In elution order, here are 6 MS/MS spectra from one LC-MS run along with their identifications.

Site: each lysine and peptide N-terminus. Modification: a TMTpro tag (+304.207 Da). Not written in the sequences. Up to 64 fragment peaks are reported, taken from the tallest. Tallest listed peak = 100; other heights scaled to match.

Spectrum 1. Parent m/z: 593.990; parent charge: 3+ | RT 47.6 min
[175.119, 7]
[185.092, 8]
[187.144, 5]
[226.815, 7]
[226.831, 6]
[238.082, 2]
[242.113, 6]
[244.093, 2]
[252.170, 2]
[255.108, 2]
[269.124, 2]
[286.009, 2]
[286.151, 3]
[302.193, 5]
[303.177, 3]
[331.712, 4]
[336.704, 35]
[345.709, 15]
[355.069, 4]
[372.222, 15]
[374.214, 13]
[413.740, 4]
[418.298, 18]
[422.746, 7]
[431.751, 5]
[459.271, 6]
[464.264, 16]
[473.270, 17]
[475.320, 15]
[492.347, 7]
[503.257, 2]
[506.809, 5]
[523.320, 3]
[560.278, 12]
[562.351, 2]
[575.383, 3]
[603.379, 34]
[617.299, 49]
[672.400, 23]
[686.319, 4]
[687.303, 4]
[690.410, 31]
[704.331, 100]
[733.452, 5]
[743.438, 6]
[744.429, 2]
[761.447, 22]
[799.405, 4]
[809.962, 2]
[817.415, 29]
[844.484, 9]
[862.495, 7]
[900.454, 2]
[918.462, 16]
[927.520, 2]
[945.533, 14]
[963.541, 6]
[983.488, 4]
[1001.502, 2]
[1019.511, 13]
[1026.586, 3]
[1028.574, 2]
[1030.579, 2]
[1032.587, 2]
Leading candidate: LGQSATTLSGGEAQR - almost certain
Mods: only the fixed ones
Molecular formula: C67[13C]7H127N21[15N]2O27
Interpreted peaks:
m/z 175.12: y1+
m/z 303.18: y2+
m/z 374.21: y3+
m/z 503.26: y4+
m/z 560.28: y5+
m/z 617.30: y6+
m/z 704.33: y7+
m/z 817.42: y8+
m/z 918.46: y9+
m/z 1019.51: y10+
m/z 418.30: b1+
m/z 475.32: b2+
m/z 603.38: b3+
m/z 690.41: b4+
m/z 761.45: b5+
m/z 862.50: b6+
m/z 963.54: b7+
m/z 286.15: y2-NH3+
m/z 686.32: y7-H2O+
m/z 687.30: y7-NH3+
m/z 799.41: y8-H2O+
m/z 900.45: y9-H2O+
m/z 1001.50: y10-H2O+
m/z 672.40: b4-H2O+
m/z 743.44: b5-H2O+
m/z 844.48: b6-H2O+
m/z 945.53: b7-H2O+
m/z 575.38: a3+
m/z 733.45: a5+
m/z 244.09: int(GGE)

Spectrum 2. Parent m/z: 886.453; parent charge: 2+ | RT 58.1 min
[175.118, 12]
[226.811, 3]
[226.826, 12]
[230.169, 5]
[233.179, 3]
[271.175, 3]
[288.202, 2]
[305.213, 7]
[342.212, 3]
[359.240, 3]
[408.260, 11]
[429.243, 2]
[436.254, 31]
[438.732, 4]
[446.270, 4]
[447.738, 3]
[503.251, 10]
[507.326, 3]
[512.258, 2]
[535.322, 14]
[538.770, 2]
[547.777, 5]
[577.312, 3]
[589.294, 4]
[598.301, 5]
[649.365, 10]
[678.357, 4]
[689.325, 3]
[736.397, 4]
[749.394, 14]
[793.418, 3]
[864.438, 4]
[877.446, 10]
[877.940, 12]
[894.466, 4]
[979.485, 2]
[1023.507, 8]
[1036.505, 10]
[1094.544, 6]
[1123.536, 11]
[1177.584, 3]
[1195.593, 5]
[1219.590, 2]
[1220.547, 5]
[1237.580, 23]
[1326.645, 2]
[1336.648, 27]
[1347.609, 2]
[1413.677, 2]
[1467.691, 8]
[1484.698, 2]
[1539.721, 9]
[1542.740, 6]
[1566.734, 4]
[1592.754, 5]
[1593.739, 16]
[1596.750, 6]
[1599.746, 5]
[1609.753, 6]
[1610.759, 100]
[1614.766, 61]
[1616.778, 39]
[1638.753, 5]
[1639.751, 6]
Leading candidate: MVNSGTEATMSAIR - almost certain
Mods: only the fixed ones
Molecular formula: C66[13C]7H127N19[15N]2O25S2
Interpreted peaks:
m/z 175.12: y1+
m/z 288.20: y2+
m/z 359.24: y3+
m/z 446.27: y4+
m/z 577.31: y5+
m/z 678.36: y6+
m/z 749.39: y7+
m/z 979.49: y9+
m/z 1036.51: y10+
m/z 1123.54: y11+
m/z 1237.58: y12+
m/z 1336.65: y13+
m/z 436.25: b1+
m/z 535.32: b2+
m/z 649.37: b3+
m/z 736.40: b4+
m/z 793.42: b5+
m/z 894.47: b6+
m/z 1023.51: b7+
m/z 1094.54: b8+
m/z 1195.59: b9+
m/z 1484.70: b12+
m/z 271.18: y2-NH3+
m/z 342.21: y3-NH3+
m/z 429.24: y4-NH3+
m/z 1220.55: y12-NH3+
m/z 1177.58: b9-H2O+
m/z 408.26: a1+
m/z 507.33: a2+
m/z 877.45: precursor-H2O++
m/z 877.94: precursor-NH3++
m/z 305.21: whole tag

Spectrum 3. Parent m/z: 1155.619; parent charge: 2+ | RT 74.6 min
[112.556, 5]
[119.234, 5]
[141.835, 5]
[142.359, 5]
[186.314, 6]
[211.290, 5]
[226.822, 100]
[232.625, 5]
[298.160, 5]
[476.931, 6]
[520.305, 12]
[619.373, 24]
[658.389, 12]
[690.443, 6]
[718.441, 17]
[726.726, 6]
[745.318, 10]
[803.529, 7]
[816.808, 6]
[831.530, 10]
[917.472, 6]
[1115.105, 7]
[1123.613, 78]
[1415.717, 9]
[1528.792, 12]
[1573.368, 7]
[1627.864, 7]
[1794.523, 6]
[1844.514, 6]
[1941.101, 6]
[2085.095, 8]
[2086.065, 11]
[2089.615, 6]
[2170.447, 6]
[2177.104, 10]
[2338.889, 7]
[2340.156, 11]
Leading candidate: NTVVIM(ox)TSNLGSDLIQER - highly likely
Mods: oxidation on M6
Molecular formula: C91[13C]7H169N25[15N]2O34S
Interpreted peaks:
m/z 658.39: y5+
m/z 917.47: y8+
m/z 520.31: b2+
m/z 619.37: b3+
m/z 718.44: b4+
m/z 831.53: b5+
m/z 1415.72: y13-CH4SO+
m/z 1528.79: y14-CH4SO+
m/z 1627.86: y15-CH4SO+
m/z 690.44: a4+
m/z 803.53: a5+
m/z 1123.61: precursor-CH4SO++

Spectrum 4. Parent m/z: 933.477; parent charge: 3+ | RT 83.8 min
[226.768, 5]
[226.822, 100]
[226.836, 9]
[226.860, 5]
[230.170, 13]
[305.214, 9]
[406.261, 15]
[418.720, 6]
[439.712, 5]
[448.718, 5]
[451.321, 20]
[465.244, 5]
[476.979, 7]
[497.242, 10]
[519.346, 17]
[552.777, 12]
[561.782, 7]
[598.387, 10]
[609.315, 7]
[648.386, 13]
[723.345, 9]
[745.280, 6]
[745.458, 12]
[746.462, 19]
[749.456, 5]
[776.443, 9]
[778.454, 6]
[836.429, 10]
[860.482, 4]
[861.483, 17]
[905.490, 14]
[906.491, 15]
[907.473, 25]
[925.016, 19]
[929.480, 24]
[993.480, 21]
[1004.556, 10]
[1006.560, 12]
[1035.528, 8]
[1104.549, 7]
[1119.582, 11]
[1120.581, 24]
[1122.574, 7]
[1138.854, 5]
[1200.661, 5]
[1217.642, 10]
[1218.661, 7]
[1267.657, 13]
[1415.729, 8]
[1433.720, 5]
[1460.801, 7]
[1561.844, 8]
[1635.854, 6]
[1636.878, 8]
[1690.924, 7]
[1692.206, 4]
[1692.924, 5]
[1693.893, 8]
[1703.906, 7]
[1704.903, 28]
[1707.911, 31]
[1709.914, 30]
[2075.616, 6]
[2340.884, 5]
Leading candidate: SESDLAQSLDTLQLPPGVTM(ox)GYR - highly likely
Mods: oxidation on M20
Molecular formula: C114[13C]7H197N29[15N]2O42S
Interpreted peaks:
m/z 448.72: y8++
m/z 993.48: y9+
m/z 497.24: y9++
m/z 723.35: b4+
m/z 836.43: b5+
m/z 907.47: b6+
m/z 1035.53: b7+
m/z 439.71: y8-H2O++
m/z 929.48: y9-CH4SO+
m/z 465.24: y9-CH4SO++
m/z 1104.55: b8-H2O+
m/z 1217.64: b9-H2O+
m/z 1433.72: b11-H2O+
m/z 305.21: whole tag
Likely co-fragmented peptide: TLEQEVDFFK, 2+, precursor 932.52. Ions: y1+ 451.32, b2+ 519.35, y2+ 598.39, b3+ 648.39, y3+ 745.46, b4+ 776.44, y4+ 860.48, b5+ 905.49, b6+ 1004.56, b7+ 1119.58

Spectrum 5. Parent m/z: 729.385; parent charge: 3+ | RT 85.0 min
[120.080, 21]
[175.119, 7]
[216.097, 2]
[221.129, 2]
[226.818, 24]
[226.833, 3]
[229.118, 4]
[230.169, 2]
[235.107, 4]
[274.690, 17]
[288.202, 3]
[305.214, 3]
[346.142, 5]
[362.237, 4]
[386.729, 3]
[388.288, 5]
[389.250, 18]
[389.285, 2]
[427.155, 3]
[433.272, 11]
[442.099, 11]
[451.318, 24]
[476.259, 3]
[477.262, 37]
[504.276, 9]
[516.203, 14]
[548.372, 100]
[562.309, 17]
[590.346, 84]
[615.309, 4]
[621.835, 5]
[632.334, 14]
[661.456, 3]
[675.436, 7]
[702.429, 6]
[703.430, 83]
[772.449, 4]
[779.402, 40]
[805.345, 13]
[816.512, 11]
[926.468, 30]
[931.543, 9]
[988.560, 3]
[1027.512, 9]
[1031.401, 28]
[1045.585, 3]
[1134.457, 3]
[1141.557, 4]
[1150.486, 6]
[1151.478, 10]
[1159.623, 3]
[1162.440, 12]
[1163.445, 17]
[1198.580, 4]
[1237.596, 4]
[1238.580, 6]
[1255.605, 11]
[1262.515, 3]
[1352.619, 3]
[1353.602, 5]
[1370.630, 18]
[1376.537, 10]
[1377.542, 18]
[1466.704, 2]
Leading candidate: GDIIIDGGNTFFQDTIR - almost certain
Mods: only the fixed ones
Molecular formula: C91[13C]7H153N23[15N]2O31
Interpreted peaks:
m/z 175.12: y1+
m/z 288.20: y2+
m/z 389.25: y3+
m/z 504.28: y4+
m/z 632.33: y5+
m/z 779.40: y6+
m/z 926.47: y7+
m/z 1027.51: y8+
m/z 1141.56: y9+
m/z 1198.58: y10+
m/z 1255.61: y11+
m/z 1370.63: y12+
m/z 362.24: b1+
m/z 477.26: b2+
m/z 590.35: b3+
m/z 703.43: b4+
m/z 816.51: b5+
m/z 931.54: b6+
m/z 988.56: b7+
m/z 1045.59: b8+
m/z 1159.62: b9+
m/z 615.31: y5-NH3+
m/z 1237.60: y11-H2O+
m/z 1238.58: y11-NH3+
m/z 1352.62: y12-H2O+
m/z 1353.60: y12-NH3+
m/z 675.44: a4+
m/z 216.10: int(NT)
m/z 229.12: int(DI)
m/z 120.08: immonium F
m/z 305.21: whole tag

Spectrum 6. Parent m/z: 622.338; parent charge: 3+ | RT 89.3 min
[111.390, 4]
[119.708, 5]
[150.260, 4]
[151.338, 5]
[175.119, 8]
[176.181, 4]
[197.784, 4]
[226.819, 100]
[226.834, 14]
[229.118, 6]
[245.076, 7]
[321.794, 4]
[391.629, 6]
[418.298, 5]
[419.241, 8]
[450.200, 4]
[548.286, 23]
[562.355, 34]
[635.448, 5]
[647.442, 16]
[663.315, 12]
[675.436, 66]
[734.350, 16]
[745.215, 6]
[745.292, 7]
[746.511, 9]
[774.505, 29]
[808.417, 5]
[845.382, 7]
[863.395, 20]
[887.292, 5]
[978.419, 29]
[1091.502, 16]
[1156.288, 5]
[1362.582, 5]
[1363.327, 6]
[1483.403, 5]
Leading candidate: LSGLVLDEADEMLR - almost certain
Mods: only the fixed ones
Molecular formula: C74[13C]7H138N18[15N]2O27S
Interpreted peaks:
m/z 175.12: y1+
m/z 419.24: y3+
m/z 548.29: y4+
m/z 663.32: y5+
m/z 734.35: y6+
m/z 863.40: y7+
m/z 978.42: y8+
m/z 1091.50: y9+
m/z 418.30: b1+
m/z 562.36: b3+
m/z 675.44: b4+
m/z 774.51: b5+
m/z 845.38: y7-H2O+
m/z 647.44: a4+
m/z 746.51: a5+
m/z 229.12: int(LD)
m/z 245.08: int(DE)

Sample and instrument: Protein digestion was performed with trypsin. Acquisition was done on Orbitrap Fusion Lumos.